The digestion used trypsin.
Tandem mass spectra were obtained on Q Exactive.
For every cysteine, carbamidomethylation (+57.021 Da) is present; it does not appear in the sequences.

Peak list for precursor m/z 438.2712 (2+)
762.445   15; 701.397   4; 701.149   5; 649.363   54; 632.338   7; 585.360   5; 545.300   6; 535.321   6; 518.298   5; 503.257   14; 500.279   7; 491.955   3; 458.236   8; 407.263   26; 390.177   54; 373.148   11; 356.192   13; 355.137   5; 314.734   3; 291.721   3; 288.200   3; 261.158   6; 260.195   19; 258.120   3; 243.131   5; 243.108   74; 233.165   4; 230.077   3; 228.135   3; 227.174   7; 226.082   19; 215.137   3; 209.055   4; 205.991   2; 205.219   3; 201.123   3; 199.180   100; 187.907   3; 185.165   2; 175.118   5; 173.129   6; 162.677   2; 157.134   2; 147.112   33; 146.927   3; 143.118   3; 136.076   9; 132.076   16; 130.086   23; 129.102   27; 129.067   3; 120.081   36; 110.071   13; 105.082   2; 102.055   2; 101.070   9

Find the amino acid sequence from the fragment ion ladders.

The precursor at m/z 438.2712, charge 2+, has a neutral mass of 874.528 Da.

y series, C-terminal residue first, counted from water plus a proton (19.018):
y1 147.112: +128.094 = K
y2 260.195: +113.083 = L/I
y3 407.263: +147.068 = F
y4 535.321: +128.058 = Q
y5 649.363: +114.042 = N
y6 762.445: +113.082 = L/I
MH+ exceeds the last y ion by 113.09, corresponding to L/I

This spectrum was matched to LINQFLK, which has a computed mass of 874.528 Da. Note that the steps do not separate L from I.

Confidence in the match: secure, 99%
Assigned peaks: 101.07 imm. Q, 120.08 imm. F, 129.10 y1-H2O, 130.09 y1-NH3, 147.11 y1, 199.18 a2, 227.17 b2, 228.14 internal-IN, 233.17 internal-FL-CO, 243.11 internal-NQ, 260.20 y2, 261.16 internal-FL, 356.19 internal-INQ, 390.18 internal-NQF, 407.26 y3, 503.26 internal-INQF, 518.30 y4-NH3, 535.32 y4, 632.34 y5-NH3, 649.36 y5, 762.45 y6